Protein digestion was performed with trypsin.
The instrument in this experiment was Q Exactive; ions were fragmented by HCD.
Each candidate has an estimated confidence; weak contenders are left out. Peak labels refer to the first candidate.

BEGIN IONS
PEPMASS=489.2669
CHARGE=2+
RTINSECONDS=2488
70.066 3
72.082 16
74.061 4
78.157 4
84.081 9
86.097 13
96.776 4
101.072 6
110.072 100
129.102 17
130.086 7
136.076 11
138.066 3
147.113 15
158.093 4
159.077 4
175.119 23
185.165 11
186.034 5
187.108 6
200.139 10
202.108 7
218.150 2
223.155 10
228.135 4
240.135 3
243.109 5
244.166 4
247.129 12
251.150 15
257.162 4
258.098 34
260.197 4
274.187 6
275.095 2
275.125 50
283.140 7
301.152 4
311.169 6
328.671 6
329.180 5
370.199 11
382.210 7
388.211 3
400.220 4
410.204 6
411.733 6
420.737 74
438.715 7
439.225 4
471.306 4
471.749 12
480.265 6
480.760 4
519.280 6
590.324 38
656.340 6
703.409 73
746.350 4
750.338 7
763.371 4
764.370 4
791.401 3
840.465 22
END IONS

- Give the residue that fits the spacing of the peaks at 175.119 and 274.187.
  Peak-to-peak difference 99.068; matches valine (V), residue mass 99.068.

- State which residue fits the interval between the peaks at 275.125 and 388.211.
  The interval measures 113.086 and matches leucine or isoleucine (L/I), residue mass 113.084.

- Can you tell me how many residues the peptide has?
  8 residues.

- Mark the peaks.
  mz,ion
175.119,y1+ +R
274.187,y2+ +V
590.324,y5+ +SQT
703.409,y6+ +L
840.465,y7+ +H
420.737,y7++
275.125,b2+ +HH
388.211,b3+ +L
158.093,y1-NH3+
257.162,y2-NH3+
411.733,y7-H2O++
370.199,b3-H2O+
247.129,a2+
480.265,parent-H2O++
223.155,HL-CO internal
251.150,HL internal
311.169,LSQ-H2O internal
329.180,LSQ internal
72.082,imm(V)
74.061,imm(T)
86.097,imm(L/I)
101.072,imm(Q)
110.072,imm(H)

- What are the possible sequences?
  HHLSQTVR (almost certain, 98%)

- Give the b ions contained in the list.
  b2 and b3.

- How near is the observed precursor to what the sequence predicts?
  Since the calculated m/z is 489.2674, the error works out to -1.0 ppm.